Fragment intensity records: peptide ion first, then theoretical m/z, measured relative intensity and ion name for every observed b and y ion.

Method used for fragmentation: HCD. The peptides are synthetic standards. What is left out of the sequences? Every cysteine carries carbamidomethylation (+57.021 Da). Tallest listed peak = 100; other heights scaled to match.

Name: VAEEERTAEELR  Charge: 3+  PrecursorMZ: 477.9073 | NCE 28
171.113 14 b2
175.119 4 y1
288.203 11 y2
417.246 3 y3
437.741 3 y7(2+)
502.262 10 y8(2+)
546.288 2 y4
566.783 14 y9(2+)
631.305 80 y10(2+)
666.823 100 y11(2+)
718.373 1 y6

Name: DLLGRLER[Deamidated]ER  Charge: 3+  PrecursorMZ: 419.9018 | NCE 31
175.119 15 y1
229.118 16 b2
304.162 3 y2
430.241 1 y6(2+)
458.752 44 y7(2+)
461.247 3 y3
515.294 100 y8(2+)
555.325 1 b5
571.836 2 y9(2+)
590.289 2 y4
703.373 3 y5

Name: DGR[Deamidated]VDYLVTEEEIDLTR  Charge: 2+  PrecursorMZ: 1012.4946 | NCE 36
173.056 9 b2
175.119 19 y1
276.167 10 y2
330.141 70 b3
389.251 59 y3
429.209 5 b4
504.278 20 y4
544.236 4 b5
617.362 19 y5
746.404 19 y6
875.447 29 y7
1004.490 22 y8
1105.537 100 y9
1204.606 88 y10
1317.690 51 y11
1480.753 27 y12
1595.780 33 y13
1694.848 13 y14

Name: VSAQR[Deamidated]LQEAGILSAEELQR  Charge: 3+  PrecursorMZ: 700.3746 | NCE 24
175.119 12 y1
303.178 12 y2
373.196 1 y6(2+)
386.203 3 b4
416.262 9 y3
416.712 5 y7(2+)
457.241 7 b8(2+)
473.254 26 y8(2+)
492.759 8 b9(2+)
521.270 33 b10(2+)
529.796 2 y9(2+)
543.289 5 b5
545.304 14 y4
558.306 2 y10(2+)
577.812 42 b11(2+)
634.354 17 b12(2+)
656.373 7 b6
674.347 43 y5
677.870 10 b13(2+)
713.388 2 b14(2+)
722.376 2 y13(2+)
745.384 45 y6
778.918 1 y14(2+)
784.431 6 b7
832.416 100 y7
842.431 3 b16(2+)
913.474 7 b8
945.500 57 y8
984.511 8 b9
1041.532 59 b10
1058.584 5 y9
1115.605 9 y10
1154.616 31 b11
1267.700 4 b12

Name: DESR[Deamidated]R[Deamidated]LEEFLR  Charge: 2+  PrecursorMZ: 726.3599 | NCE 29
175.119 18 y1
245.077 39 b2
288.203 12 y2
332.109 15 b3
435.271 24 y3
482.267 3 y7(2+)
489.194 6 b4
560.809 3 y8(2+)
564.314 33 y4
604.325 4 y9(2+)
693.357 76 y5
806.441 100 y6
963.526 37 y7
1120.611 2 y8
1207.643 3 y9

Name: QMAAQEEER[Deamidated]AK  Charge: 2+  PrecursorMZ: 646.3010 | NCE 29
147.113 25 y1
218.150 57 y2
260.106 59 b2
331.143 45 b3
375.235 19 y3
402.181 24 b4
445.714 18 y7(2+)
481.233 10 y8(2+)
504.278 23 y4
516.751 5 y9(2+)
530.239 4 b5
582.272 2 y10(2+)
633.320 45 y5
659.282 4 b6
762.363 100 y6
890.421 61 y7
917.367 2 b8
961.458 58 y8
1032.496 85 y9
1145.489 2 b10
1163.536 8 y10

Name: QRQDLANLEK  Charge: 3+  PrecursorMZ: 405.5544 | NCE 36
147.113 24 y1
207.116 1 b3(2+)
264.630 10 b4(2+)
276.155 24 y2
285.167 14 b2
389.239 15 y3
413.226 6 b3
503.282 17 y4
528.253 100 b4
574.320 20 y5
641.337 11 b5
687.404 2 y6
712.374 3 b6
826.417 2 b7

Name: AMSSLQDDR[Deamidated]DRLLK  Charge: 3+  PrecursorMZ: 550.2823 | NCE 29
147.113 4 y1
203.085 12 b2
260.197 2 y2
290.117 2 b3
458.764 1 y7(2+)
516.278 2 y8(2+)
529.382 3 y4
580.307 7 y9(2+)
636.849 10 y10(2+)
644.409 3 y5
680.365 13 y11(2+)
723.881 100 y12(2+)
789.401 7 y13(2+)
801.494 2 y6
916.521 2 y7
1031.548 3 y8
1159.607 2 y9